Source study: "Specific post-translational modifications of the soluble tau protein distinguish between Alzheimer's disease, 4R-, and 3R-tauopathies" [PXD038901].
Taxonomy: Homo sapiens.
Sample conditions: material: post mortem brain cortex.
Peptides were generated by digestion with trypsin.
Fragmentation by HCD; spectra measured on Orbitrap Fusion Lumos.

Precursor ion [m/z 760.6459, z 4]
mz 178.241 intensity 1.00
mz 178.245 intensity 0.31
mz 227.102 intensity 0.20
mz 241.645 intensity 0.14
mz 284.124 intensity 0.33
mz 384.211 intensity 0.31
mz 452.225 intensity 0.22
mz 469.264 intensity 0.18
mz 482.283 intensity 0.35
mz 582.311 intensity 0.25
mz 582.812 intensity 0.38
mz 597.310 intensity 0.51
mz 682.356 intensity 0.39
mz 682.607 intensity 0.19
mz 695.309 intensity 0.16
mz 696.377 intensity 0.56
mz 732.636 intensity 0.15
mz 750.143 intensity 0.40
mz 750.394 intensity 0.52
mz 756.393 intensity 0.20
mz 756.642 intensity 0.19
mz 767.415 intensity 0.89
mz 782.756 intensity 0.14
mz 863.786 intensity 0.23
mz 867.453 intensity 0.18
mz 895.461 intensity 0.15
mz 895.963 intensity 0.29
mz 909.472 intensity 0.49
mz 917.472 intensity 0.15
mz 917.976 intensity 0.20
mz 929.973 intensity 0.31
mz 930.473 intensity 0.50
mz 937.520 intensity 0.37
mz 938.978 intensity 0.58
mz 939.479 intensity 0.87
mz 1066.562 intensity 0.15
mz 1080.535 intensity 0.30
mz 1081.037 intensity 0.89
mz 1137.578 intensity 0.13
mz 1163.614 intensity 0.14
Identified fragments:
| m/z | ion |
|---|---|
| 482.283 | y4 |
| 241.645 | y4++ |
| 597.310 | y5 +D |
| 696.377 | y6 +V |
| 767.415 | y7 +A |
| 384.211 | y7++ |
| 937.520 | y9 +GI |
| 469.264 | y9++ |
| 1066.562 | y10 +E |
| 1163.614 | y11 +P |
| 582.311 | y11++ |
| 452.225 | b4 |
| 695.309 | b7 +GGE |
| 895.461 | b17++ |
| 938.978 | b18++ +S |
| 1080.535 | b21++ +PEG |
| 750.394 | y7-NH3 |
| 929.973 | b18-H2O++ |
| 930.473 | b18-NH3++ |
| 756.393 | precursor-NH3++++ |
| 227.102 | int EP |
| 284.124 | int GEP |
| 756.642 | precursor-NH3++++ isotope |
| 895.963 | b17++ isotope |
| 939.479 | b18++ isotope |
Leading candidate: [+43.0058]-ASLHGGEPTTIIRQDLGSPEGIAVDHLGR, 35%